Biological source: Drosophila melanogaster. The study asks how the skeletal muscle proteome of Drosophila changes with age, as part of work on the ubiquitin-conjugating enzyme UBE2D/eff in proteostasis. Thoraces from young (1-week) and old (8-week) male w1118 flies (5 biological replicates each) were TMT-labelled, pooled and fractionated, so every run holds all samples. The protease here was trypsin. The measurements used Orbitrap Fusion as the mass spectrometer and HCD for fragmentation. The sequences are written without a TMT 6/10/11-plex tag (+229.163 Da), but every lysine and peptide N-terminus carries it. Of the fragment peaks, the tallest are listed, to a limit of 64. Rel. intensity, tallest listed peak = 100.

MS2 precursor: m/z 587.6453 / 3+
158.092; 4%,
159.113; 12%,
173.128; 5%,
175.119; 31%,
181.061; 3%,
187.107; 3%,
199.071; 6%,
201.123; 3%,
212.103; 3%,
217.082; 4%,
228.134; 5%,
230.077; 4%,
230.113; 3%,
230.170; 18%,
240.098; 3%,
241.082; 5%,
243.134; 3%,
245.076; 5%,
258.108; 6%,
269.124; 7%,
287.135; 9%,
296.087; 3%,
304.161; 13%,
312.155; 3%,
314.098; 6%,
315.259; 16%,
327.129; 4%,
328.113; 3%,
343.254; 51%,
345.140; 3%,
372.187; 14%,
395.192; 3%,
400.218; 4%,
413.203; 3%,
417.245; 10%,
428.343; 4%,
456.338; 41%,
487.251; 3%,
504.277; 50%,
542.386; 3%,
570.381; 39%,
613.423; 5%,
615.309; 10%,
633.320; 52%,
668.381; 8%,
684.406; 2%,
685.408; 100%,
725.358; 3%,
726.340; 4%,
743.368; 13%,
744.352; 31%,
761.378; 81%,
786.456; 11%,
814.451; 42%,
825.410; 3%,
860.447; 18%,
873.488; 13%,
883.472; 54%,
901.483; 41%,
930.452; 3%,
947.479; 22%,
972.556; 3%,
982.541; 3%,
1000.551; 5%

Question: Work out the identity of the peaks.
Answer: y1-NH3 158.092, int SV-CO 159.113, int SL-CO 173.128, y1 175.119, int SV 187.107, int ES-H2O 199.071, int SL 201.123, int ES 217.082, int IN 228.134, int ND 230.077, int QE-CO 230.113, whole tag 230.170, int QE-H2O 240.098, int LE 243.134, int DE 245.076, int QE 258.108, y2-NH3 287.135, y2 304.161, a1 315.259, int QES-H2O 327.129, b1 343.254, int QES 345.140, y6-H2O²⁺ 372.187, y3-NH3 400.218, y3 417.245, a2 428.343, b2 456.338, y4-NH3 487.251, y4 504.277, a3 542.386, b3 570.381, y5-H2O 615.309, y5 633.320, b4-NH3 668.381, b4 685.408, y6-H2O 743.368, y6-NH3 744.352, y6 761.378, a5 786.456, b5 814.451, y7 860.447, a6 873.488, b6-H2O 883.472, b6 901.483, y8-NH3 930.452, y8 947.479, a7 972.556, b7-H2O 982.541, b7 1000.551

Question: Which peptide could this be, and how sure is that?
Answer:
- IINDESVQESLER, 99%